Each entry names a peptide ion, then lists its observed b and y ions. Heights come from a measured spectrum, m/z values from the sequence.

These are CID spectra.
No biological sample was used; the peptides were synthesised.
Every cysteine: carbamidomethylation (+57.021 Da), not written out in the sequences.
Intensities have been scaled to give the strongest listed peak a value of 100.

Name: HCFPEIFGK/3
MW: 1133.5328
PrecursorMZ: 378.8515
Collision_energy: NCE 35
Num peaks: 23
147.113 4 y1
149.552 1 b2++
176.105 2 y3++
204.134 7 y2
223.086 6 b3++
232.647 23 y4++
271.613 32 b4++
298.097 11 b2
336.134 100 b5++
345.695 21 y6++
351.203 84 y3
392.676 15 b6++
419.229 2 y7++
445.165 60 b3
464.287 83 y4
466.210 5 b7++
494.721 4 b8++
499.244 3 y8++
542.218 22 b4
593.329 16 y5
671.261 42 b5
690.382 2 y6
784.345 3 b6

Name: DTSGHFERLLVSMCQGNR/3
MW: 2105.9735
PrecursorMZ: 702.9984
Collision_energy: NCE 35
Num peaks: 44
217.082 4 b2
289.162 3 y2
304.114 2 b3
317.640 4 y5++
323.135 2 b6++
346.183 11 y3
361.135 3 b4
383.160 6 y6++
426.676 7 y7++
465.707 14 b8++
474.242 16 y4
476.210 10 y8++
498.194 11 b5
522.249 72 b9++
578.791 94 b10++
589.294 11 y10++
628.325 100 b11++
634.273 50 y5
645.263 15 b6
667.345 39 y11++
671.841 74 b12++
731.866 24 y12++
737.361 12 b13++
765.313 35 y6
774.305 17 b7
805.401 78 y13++
817.377 17 b14++
852.345 95 y7
873.930 32 y14++
881.406 14 b15++
902.441 37 y15++
909.917 5 b16++
930.406 7 b8
945.957 55 y16++
951.414 62 y8
996.481 2 y17++
1043.490 5 b9
1064.498 7 y9
1156.575 8 b10
1177.582 4 y10
1255.643 6 b11
1342.675 1 b12
1473.715 1 b13
1633.746 1 b14

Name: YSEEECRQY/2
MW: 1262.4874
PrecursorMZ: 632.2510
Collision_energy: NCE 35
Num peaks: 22
182.081 2 y1
251.103 19 b2
310.140 6 y2
313.639 1 y4++
378.161 1 y5++
380.145 7 b3
442.682 1 y6++
466.241 36 y3
477.685 6 b7++
507.203 13 y7++
509.188 19 b4
541.714 100 b8++
550.719 16 y8++
626.271 9 y4
638.230 9 b5
755.314 62 y5
798.261 8 b6
884.357 54 y6
954.362 23 b7
1013.399 44 y7
1082.421 16 b8
1100.431 16 y8

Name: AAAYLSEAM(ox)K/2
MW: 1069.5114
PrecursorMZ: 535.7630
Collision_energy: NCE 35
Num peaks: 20
214.119 15 b3
291.134 1 y5++
294.148 3 y2
347.676 2 y6++
365.185 10 y3
377.182 24 b4
429.207 5 y7++
464.726 43 y8++
490.266 62 b5
494.228 26 y4
500.244 5 y9++
577.298 12 b6
581.260 100 y5
694.344 84 y6
706.341 6 b7
777.378 3 b8
857.407 38 y7
924.413 13 b9
928.444 31 y8
999.482 1 y9

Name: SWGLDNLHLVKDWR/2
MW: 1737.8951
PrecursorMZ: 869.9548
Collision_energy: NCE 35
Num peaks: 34
331.140 3 b3
361.198 100 y2
444.224 5 b4
462.222 6 b8++
476.225 15 y3
477.269 2 y7++
518.764 5 b9++
533.811 2 y8++
559.251 6 b5
568.298 4 b10++
590.833 15 y9++
604.320 24 y4
632.346 4 b11++
648.346 9 y10++
673.294 5 b6
703.389 27 y5
733.399 40 y12++
782.899 20 b13++
786.378 16 b7
816.473 42 y6
826.439 87 y13++
923.437 16 b8
953.532 30 y7
1036.521 29 b9
1066.616 8 y8
1135.589 18 b10
1180.659 21 y9
1263.684 9 b11
1295.686 8 y10
1378.711 99 b12
1408.770 2 y11
1465.791 4 y12
1564.791 2 b13
1651.870 1 y13

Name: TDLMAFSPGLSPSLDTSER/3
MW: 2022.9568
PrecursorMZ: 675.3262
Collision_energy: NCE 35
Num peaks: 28
217.082 8 b2
246.624 2 y4++
304.138 4 y5++
304.162 4 y2
330.166 18 b3
452.722 10 y8++
461.206 15 b4
492.241 29 y4
496.238 7 y9++
532.244 31 b5
552.780 4 y10++
581.291 7 y11++
629.817 22 y12++
679.312 6 b6
746.868 35 y14++
766.344 46 b7
782.386 85 y15++
807.384 5 y7
863.397 26 b8
904.437 100 y8
904.448 100 y17++
920.418 10 b9
961.962 10 y18++
991.469 3 y9
1033.502 18 b10
1104.553 4 y10
1120.534 4 b11
1217.587 3 b12

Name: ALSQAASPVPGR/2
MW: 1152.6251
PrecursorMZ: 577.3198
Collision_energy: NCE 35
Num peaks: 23
175.119 2 y1
185.128 1 b2
232.140 1 y2
272.160 1 b3
329.193 100 y3
342.195 1 y7++
400.219 3 b4
428.262 2 y4
441.743 5 y9++
471.256 19 b5
485.259 26 y10++
525.314 67 y5
542.293 32 b6
612.346 62 y6
629.325 30 b7
683.383 42 y7
726.378 2 b8
754.421 17 y8
825.446 84 b9
882.479 3 y9
922.499 2 b10
969.511 5 y10
979.521 2 b11

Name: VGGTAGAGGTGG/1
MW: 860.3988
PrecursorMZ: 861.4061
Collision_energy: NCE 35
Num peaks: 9
476.210 100 y7
514.262 35 b7
547.247 38 y8
571.283 11 b8
628.305 18 b9
705.316 71 y10
729.353 37 b10
762.338 7 y11
786.374 31 b11

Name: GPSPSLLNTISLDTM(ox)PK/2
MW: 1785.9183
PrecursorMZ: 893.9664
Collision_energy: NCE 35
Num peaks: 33
339.166 1 b4
391.201 2 y3
426.198 1 b5
492.249 19 y4
511.265 1 y9++
539.282 7 b6
568.287 1 y10++
607.276 16 y5
652.366 15 b7
681.371 1 y12++
720.360 9 y6
724.887 1 y13++
766.409 4 b8
773.413 100 y14++
807.392 64 y7
816.929 9 y15++
865.456 3 y16++
867.457 4 b9
920.476 23 y8
980.541 7 b10
1021.523 23 y9
1067.573 2 b11
1135.566 55 y10
1180.657 5 b12
1248.650 37 y11
1295.684 17 b13
1361.734 7 y12
1396.732 1 b14
1448.766 4 y13
1543.767 5 b15
1545.819 5 y14
1632.851 3 y15
1640.820 1 b16

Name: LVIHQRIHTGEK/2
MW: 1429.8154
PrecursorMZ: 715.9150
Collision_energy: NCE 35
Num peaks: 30
213.160 2 b2
276.155 1 y2
326.244 1 b3
333.177 9 y3
374.235 1 b6++
420.738 1 y7++
430.777 1 b7++
434.225 32 y4
463.303 9 b4
484.767 2 y8++
499.306 8 b8++
549.830 6 b9++
553.297 45 y9++
571.283 20 y5
578.341 8 b10++
591.361 10 b5
609.839 55 y10++
642.862 100 b11++
659.373 8 y11++
684.367 26 y6
747.462 18 b6
840.469 19 y7
860.547 28 b7
968.527 17 y8
997.605 45 b8
1098.653 6 b9
1105.586 17 y9
1155.675 3 b10
1218.670 4 y10
1284.717 3 b11

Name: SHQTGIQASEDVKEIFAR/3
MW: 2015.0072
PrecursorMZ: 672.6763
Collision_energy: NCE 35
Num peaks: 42
197.116 1 y3++
225.098 18 b2
246.156 2 y2
256.117 1 b5++
318.179 3 y5++
353.157 7 b3
382.227 5 y6++
393.224 6 y3
412.206 4 b8++
431.761 14 y7++
454.204 7 b4
489.274 8 y8++
506.309 10 y4
511.226 5 b5
553.796 5 y9++
597.312 21 y10++
624.310 11 b6
627.291 12 b12++
635.351 28 y5
691.339 9 b13++
696.859 6 y12++
752.369 5 b7
753.402 9 y13++
755.860 20 b14++
763.446 12 y6
781.912 32 y14++
812.402 5 b15++
823.406 9 b8
832.436 55 y15++
862.515 9 y7
885.936 7 b16++
896.465 100 y16++
910.438 3 b9
921.455 3 b17++
977.541 4 y8
1039.480 2 b10
1106.584 2 y9
1154.507 5 b11
1193.616 3 y10
1253.576 2 b12
1264.653 1 y11
1392.712 1 y12

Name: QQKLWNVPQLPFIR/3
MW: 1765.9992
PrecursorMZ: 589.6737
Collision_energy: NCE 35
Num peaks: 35
175.119 1 y1
218.139 1 y3++
257.124 1 b2
266.666 3 y4++
288.203 1 y2
323.208 1 y5++
342.695 1 b5++
385.219 1 b3
387.237 1 y6++
435.763 100 y7++
449.251 17 b7++
485.298 9 y8++
497.777 2 b8++
498.303 2 b4
532.324 35 y4
542.319 1 y9++
561.806 18 b9++
618.348 6 b10++
635.359 3 y10++
645.408 11 y5
684.383 1 b5
691.901 1 y11++
740.409 1 b12++
755.948 6 y12++
773.467 6 y6
796.951 2 b13++
798.426 2 b6
819.978 1 y13++
870.520 80 y7
897.494 19 b7
969.588 1 y8
994.547 1 b8
1083.631 1 y9
1122.605 1 b9
1235.690 1 b10

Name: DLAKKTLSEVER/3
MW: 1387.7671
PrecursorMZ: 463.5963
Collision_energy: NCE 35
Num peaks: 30
175.119 9 y1
202.119 6 y3++
229.118 20 b2
300.155 4 b3
304.162 8 y2
310.156 3 y5++
329.200 2 b6++
366.698 3 y6++
385.742 4 b7++
403.230 32 y3
417.222 1 y7++
429.258 4 b8++
481.269 17 y8++
493.779 2 b9++
532.273 23 y4
543.314 9 b10++
545.317 28 y9++
556.345 10 b5
580.835 100 y10++
607.835 3 b11++
619.305 54 y5
637.377 3 y11++
657.393 2 b6
732.389 9 y6
770.477 3 b7
833.436 13 y7
857.509 2 b8
961.531 6 y8
986.552 2 b9
1085.620 1 b10